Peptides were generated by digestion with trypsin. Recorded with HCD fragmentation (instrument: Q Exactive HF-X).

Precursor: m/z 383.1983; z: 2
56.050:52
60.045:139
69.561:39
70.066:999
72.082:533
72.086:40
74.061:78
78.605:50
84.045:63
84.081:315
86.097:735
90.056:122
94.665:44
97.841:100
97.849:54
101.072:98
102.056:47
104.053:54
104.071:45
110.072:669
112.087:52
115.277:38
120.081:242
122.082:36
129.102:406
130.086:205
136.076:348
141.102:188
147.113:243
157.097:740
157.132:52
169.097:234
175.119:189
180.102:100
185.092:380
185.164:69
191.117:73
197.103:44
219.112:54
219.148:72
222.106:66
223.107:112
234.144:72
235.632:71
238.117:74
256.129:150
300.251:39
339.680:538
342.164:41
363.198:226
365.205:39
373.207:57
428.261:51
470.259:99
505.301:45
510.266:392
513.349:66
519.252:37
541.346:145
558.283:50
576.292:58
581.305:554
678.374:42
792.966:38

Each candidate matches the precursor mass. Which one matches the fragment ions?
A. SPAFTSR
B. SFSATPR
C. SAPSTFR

A, that is, SPAFTSR.

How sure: secure
Peak assignments: 175.119: y1+, 363.198: y3+, 510.266: y4+, 581.305: y5+, 339.680: y6++, 185.092: b2+, 256.129: b3+, 238.117: b3-H2O+, 60.045: a1+, 157.097: a2+, 141.102: PA-CO internal, 169.097: PA internal, 191.117: AF-CO internal, 219.112: AF internal, 70.066: immonium P, 74.061: immonium T, 112.087: immonium R-NH3, 120.081: immonium F